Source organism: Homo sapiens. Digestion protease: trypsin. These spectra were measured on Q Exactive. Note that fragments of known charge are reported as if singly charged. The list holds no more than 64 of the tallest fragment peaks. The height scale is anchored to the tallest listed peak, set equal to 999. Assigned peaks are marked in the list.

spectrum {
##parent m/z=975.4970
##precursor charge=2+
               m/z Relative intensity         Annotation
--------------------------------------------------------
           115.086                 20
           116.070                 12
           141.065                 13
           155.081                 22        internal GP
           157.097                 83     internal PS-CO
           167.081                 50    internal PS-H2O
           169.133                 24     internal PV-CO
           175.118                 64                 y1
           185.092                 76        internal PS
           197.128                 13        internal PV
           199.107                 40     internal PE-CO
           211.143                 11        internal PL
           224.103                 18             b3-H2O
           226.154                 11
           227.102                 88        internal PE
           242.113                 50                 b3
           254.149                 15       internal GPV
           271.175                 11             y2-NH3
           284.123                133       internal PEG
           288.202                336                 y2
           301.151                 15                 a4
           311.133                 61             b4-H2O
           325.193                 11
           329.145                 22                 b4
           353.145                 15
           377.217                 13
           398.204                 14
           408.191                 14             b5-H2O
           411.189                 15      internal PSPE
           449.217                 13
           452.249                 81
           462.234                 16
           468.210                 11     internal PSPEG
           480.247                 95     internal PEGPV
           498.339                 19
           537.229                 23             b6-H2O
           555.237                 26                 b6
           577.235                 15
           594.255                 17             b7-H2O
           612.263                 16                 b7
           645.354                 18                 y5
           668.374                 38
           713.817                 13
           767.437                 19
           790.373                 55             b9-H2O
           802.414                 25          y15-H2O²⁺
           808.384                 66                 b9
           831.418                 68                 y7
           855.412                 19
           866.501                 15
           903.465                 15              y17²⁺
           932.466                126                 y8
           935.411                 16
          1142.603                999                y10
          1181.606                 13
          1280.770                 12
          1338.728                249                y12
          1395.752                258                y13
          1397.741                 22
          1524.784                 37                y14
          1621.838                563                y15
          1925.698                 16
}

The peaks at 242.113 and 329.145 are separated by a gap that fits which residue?
Observed 87.032, residue mass 87.032, matched to serine (S).

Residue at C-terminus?
Arginine (R)

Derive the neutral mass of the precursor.
Applying (m/z − 1.00728) × 2 yields 1948.979 Da.

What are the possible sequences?
1) SGPSPEGPVPLTGEELDLR (confidence 0.99)